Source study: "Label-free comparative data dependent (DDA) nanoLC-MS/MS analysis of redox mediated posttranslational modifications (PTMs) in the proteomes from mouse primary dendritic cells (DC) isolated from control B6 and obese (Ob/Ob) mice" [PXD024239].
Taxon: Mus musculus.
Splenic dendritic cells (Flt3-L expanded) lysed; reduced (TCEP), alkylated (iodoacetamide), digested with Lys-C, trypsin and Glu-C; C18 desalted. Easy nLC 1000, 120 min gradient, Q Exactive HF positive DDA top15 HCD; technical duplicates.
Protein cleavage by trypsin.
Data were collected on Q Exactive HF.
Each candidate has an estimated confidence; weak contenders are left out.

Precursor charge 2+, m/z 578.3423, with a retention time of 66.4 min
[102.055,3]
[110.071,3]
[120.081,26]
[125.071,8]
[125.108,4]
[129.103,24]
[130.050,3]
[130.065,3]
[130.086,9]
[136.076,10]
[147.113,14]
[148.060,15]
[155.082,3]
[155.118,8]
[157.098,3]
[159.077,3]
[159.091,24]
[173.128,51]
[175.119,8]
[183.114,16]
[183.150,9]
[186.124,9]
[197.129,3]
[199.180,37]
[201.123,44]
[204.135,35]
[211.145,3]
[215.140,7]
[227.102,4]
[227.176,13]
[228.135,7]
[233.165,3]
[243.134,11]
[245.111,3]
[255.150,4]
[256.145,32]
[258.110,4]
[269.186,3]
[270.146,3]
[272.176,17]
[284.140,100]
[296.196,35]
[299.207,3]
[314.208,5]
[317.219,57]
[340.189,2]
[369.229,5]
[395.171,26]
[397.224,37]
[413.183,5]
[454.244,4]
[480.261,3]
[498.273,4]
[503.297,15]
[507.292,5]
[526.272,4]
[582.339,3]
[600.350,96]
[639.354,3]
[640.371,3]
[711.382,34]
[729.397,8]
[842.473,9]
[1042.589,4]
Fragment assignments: y1 147.113 | y2 204.135 | y3 317.219 | y4 503.297 | y5 600.350 | y6 729.397 | y7 842.473 | y9 1042.589 | b2 201.123 | b3 314.208 | y1-H2O 129.103 | y1-NH3 130.086 | y2-H2O 186.124 | y3-H2O 299.207 | y6-H2O 711.382 | b2-H2O 183.114 | b3-H2O 296.196 | a2 173.128 | int. LL-CO 199.180 | int. LE-CO 215.140 | int. EP 227.102 | int. LL 227.176 | int. LE 243.134 | int. PW-CO 256.145 | int. PW 284.140 | int. LEP 340.189 | int. EPW-H2O 395.171 | int. PWI 397.224 | int. EPW 413.183 | int. PWIG 454.244 | imm(E) 102.055 | imm(W) 159.091
Candidates:
1) LSLLEPWIGK (99%)
Modified residues: none | Bond coverage: 9 of 9 | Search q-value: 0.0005 | Protein match: Rho guanine nucleotide exchange factor 1 (Arhgef1, Q61210) | Location: 170-179 | Protein's organism: Mus musculus | Observed mass: 1154.670 Da | Cleavage: one end was not made by the enzyme | Residues the ladder does not order: none